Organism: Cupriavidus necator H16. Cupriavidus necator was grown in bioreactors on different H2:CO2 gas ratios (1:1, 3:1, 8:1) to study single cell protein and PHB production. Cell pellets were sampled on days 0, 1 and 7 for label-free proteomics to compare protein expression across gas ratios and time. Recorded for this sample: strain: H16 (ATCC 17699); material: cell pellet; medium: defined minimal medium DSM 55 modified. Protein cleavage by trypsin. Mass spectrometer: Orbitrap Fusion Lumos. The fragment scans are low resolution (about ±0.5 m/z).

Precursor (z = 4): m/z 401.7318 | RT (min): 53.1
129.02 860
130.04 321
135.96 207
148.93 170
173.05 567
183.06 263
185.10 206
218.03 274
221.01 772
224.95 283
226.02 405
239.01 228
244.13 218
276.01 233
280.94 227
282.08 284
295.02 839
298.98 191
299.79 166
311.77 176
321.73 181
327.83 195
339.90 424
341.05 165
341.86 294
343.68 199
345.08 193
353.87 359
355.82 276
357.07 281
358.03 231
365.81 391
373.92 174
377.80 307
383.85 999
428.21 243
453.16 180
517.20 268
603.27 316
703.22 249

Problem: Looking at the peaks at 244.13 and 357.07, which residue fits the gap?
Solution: The match is leucine or isoleucine (L/I): gap 112.94, residue mass 113.08.

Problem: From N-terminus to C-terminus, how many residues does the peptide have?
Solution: 14 residues long.

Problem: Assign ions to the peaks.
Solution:
218.03,y2+
428.21,y4+
453.16,y8++
383.85,y10+++
244.13,b2+
357.07,b3+
129.02,y1-H2O+
703.22,y6-NH3+
226.02,b2-H2O+
135.96,immonium Y

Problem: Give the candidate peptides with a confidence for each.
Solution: DKIVKDGKEYPLAK 99%

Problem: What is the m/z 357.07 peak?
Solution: m/z 357.07 represents b3+, namely the first 3 residues (DKI), charge 1+.

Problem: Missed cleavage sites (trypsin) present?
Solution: 3: after K2, K5 and K8.

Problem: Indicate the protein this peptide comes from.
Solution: Large ribosomal subunit protein bL31B (rpmE2, Q0K929), residues 33 to 46.

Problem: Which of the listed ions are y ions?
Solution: y2, y4, y8 and y10.